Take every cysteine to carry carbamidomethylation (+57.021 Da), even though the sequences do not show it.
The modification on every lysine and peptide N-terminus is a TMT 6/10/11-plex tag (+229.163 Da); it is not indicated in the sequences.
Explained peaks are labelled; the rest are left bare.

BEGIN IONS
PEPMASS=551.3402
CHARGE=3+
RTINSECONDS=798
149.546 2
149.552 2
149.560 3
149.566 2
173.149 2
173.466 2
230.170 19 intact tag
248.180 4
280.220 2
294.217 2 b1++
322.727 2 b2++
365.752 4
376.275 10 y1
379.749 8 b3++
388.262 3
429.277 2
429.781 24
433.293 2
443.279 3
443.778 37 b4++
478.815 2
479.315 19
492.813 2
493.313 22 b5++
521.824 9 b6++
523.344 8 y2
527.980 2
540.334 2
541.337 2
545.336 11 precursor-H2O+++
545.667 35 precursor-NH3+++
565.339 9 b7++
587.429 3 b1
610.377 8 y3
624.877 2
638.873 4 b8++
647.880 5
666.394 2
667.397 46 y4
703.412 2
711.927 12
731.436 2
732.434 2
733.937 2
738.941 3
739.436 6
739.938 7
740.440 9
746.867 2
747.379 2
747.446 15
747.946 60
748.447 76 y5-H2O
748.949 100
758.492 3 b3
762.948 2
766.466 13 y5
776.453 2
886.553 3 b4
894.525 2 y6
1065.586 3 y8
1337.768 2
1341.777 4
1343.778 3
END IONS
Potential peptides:
- KGNQVGSFK - confident
PTMs: only the fixed ones | Calculated mass: 1651.0026 Da | Error: -2.3 ppm | Matched intensity: 50% | Backbone bonds with an ion: 8 of 8 | From protein: Eukaryotic translation initiation factor 3 subunit B (PRT1, G0RXS6) | Position in protein: 506-514 | Measured neutral mass: 1650.999 Da | Order not fixed by the main ion series: none

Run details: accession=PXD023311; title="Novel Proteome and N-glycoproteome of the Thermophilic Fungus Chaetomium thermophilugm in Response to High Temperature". The sample was prepared from Thermochaetoides thermophila. Proteins were cut into peptides with trypsin. Instrument = Q Exactive Plus; fragmentation = HCD.